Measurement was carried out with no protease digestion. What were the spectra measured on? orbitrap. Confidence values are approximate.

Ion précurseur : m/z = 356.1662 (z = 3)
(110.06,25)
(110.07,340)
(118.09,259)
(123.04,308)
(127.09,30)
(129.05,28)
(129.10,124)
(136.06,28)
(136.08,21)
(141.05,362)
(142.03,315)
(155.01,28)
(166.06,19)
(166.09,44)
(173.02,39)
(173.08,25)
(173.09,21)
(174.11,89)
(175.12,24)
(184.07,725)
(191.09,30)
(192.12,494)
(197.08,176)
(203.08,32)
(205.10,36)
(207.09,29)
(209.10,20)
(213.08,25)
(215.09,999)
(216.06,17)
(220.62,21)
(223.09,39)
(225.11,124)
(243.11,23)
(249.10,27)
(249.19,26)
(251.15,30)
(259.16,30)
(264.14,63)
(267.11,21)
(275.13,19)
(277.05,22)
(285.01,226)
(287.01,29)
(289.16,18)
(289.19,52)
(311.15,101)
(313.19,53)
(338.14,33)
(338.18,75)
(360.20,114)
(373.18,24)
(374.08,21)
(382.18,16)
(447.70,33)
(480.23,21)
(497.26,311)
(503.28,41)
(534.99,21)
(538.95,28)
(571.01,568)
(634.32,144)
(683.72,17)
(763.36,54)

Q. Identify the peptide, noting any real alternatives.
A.
1. ATMEHHANR (99%)

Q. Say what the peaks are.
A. 175.12 -> y_1, 289.16 -> y_2, 360.20 -> y_3, 497.26 -> y_4, 634.32 -> y_5, 763.36 -> y_6, 382.18 -> y_6++, 447.70 -> y_7++, 173.09 -> b_2, 480.23 -> y_4-NH3, 373.18 -> y_6-H2O++, 110.07 -> immonium H

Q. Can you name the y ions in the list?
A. y1, y2, y3, y4, y5, y6 and y7.

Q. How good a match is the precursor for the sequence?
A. Computed m/z 356.1664, giving -0.6 ppm error.

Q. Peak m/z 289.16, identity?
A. That's y_2 at m/z 289.16, in other words the last 2 residues (NR), charge 1+.

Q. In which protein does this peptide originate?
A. [Pyruvate dehydrogenase (acetyl-transferring)] kinase isozyme 1, mitochondrial (PDK1, Q15118), residues 287 to 295.